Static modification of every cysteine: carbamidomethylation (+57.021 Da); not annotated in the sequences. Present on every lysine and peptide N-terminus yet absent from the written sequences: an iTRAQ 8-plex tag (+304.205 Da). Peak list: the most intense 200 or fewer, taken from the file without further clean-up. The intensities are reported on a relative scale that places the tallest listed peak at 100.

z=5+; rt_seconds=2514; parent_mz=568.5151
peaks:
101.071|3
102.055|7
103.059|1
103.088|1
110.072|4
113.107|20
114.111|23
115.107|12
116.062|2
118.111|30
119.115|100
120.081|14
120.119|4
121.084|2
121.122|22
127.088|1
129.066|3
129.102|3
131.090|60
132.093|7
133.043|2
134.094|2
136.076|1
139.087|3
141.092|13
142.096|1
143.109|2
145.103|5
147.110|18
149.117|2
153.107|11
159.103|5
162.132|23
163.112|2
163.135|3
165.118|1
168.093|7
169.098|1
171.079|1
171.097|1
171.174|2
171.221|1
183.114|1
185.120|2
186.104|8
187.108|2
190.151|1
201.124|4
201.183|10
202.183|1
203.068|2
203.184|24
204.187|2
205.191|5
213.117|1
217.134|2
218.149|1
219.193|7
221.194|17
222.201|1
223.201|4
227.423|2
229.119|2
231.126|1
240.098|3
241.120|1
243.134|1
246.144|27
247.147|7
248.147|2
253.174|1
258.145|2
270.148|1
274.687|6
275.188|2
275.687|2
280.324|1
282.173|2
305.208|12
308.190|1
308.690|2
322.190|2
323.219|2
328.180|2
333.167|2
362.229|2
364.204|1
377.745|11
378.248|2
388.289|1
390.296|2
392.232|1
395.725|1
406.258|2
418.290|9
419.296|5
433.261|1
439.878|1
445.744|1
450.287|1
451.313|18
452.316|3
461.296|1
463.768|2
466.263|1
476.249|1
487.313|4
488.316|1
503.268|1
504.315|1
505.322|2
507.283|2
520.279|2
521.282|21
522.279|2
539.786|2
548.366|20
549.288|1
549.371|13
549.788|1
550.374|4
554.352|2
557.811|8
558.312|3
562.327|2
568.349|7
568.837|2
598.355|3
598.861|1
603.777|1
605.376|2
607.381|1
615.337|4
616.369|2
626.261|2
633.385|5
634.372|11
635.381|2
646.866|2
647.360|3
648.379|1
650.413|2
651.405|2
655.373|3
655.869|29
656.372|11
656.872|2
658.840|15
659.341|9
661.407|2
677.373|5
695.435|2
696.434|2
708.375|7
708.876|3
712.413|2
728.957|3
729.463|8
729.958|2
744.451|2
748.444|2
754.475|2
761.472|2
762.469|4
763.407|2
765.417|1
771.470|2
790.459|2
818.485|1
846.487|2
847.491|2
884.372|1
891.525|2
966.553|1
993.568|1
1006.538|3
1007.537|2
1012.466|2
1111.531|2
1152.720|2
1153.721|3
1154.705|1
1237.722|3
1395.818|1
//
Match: TDLEKDIVSDTSGDFRK - high
Modified residues: only the fixed ones
Molecular formula: C102[13C]21H204N31[15N]3O41
Intensity explained: 43%
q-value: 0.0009
Observed mass: 2837.539 Da
Order not shown by the fragments: S9-D10, G13-D14, F15-R16
Fragment matches: 102.055 imm E; 103.059 imm E isotope; 113.107 reporter ion; 114.111 reporter ion; 115.107 reporter ion; 118.111 reporter ion; 119.115 reporter ion; 120.119 reporter ion; 121.122 reporter ion; 305.208 whole tag; 377.745 y3^2+; 378.248 y3^2+ isotope; 406.258 b1; 451.313 y1; 452.316 y1 isotope; 463.768 y5^2+; 503.268 b2-H2O; 507.283 y6^2+; 521.282 b2; 549.288 y7-NH3^2+; 557.811 y7^2+; 558.312 y7^2+ isotope; 598.355 b5^2+; 598.861 b5^2+ isotope; 616.369 b3-H2O; 634.372 b3; 635.381 b3 isotope; 646.866 b6-H2O^2+; 647.360 b6-NH3^2+; 655.869 b6^2+; 656.372 b6^2+ isotope; 656.872 b6^2+ 2nd isotope; 658.840 y9^2+; 659.341 y9^2+ isotope; 677.373 internal-EKD; 708.375 y10^2+; 708.876 y10^2+ isotope; 712.413 b7^2+; 754.475 y3; 763.407 b4; 790.459 internal-DLEK

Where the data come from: Species sampled: Capra hircus. Cleaved with trypsin. MS/MS acquired on Q Exactive HF.